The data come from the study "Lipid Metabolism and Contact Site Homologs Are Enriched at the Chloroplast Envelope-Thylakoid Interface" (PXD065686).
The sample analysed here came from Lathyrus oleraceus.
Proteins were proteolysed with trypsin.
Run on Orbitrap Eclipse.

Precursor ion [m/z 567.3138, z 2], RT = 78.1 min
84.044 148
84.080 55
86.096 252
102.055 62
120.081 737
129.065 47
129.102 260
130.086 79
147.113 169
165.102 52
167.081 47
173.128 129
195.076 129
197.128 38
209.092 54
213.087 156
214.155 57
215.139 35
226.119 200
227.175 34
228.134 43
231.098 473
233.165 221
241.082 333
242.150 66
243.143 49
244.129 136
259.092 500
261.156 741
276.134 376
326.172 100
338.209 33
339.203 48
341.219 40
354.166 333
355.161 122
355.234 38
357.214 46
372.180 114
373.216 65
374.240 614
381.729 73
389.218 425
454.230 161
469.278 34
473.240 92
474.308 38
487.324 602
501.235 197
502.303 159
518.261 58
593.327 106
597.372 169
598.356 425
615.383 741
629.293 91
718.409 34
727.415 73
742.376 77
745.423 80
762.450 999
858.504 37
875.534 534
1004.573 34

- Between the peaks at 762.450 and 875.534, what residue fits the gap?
  It works out to 113.084, which fits leucine or isoleucine (L/I) (residue mass 113.084).

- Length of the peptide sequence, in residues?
  Residues: 10.

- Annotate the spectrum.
  762.450 (y7), 261.156 (y3), 120.081 (imm. F), 374.240 (y4), 875.534 (y8), 259.092 (b2), 231.098 (a2), 389.218 (internal-LQF), 276.134 (internal-QF), 241.082 (b2-H2O), 354.166 (b3-H2O), 129.102 (y1-H2O), 86.096 (imm. L/I), 147.113 (y1), 502.303 (internal-LLQF), 84.044 (imm. E-H2O), 244.129 (y3-NH3), 372.180 (b3), 745.423 (y7-NH3), 130.086 (y1-NH3), 742.376 (b6-H2O), 381.729 (y7^2), 242.150 (internal-LQ), 373.216 (y7-NH3^2), 102.055 (a1), 214.155 (internal-LQ-CO), 84.080 (imm. K-NH3), 243.143 (y3-H2O), 357.214 (y4-NH3), 228.134 (internal-LGG), 355.234 (internal-LLQ), 858.504 (y8-NH3), 227.175 (internal-LL), 1004.573 (y9)

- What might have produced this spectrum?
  {"EQ[Deamidated]LLQFLGGK": 0.98}